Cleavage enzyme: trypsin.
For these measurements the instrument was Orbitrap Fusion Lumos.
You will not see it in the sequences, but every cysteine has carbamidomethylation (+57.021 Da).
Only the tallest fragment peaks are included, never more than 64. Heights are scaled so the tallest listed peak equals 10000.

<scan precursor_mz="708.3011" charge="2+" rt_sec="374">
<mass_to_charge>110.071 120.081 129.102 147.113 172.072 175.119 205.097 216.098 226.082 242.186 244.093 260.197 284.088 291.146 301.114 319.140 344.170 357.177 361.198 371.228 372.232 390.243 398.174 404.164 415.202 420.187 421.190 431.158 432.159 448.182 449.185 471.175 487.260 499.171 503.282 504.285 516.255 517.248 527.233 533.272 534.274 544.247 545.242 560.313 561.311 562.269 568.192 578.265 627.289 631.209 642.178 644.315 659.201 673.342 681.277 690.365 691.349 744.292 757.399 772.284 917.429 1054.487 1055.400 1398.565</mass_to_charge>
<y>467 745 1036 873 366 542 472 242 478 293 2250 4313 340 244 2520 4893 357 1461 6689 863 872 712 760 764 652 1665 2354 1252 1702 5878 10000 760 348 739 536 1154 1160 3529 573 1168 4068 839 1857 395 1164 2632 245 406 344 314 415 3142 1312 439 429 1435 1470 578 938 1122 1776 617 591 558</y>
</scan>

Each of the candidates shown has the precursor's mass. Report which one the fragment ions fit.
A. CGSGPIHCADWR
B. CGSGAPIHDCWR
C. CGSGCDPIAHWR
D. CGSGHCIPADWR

Option D. Matches among the b and y ions: 4 for A, 5 for B, 4 for C and 10 for D.

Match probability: 99%
Annotated peaks: immonium H (110.07), y1 (175.12), y2-NH3 (344.17), y2 (361.20), a5 (471.18), b5 (499.17), y5-NH3 (627.29), a6 (631.21), y5 (644.32), b6 (659.20), a7 (744.29), y6 (757.40), b7 (772.28), y7 (917.43), y8 (1054.49), b10 (1055.40)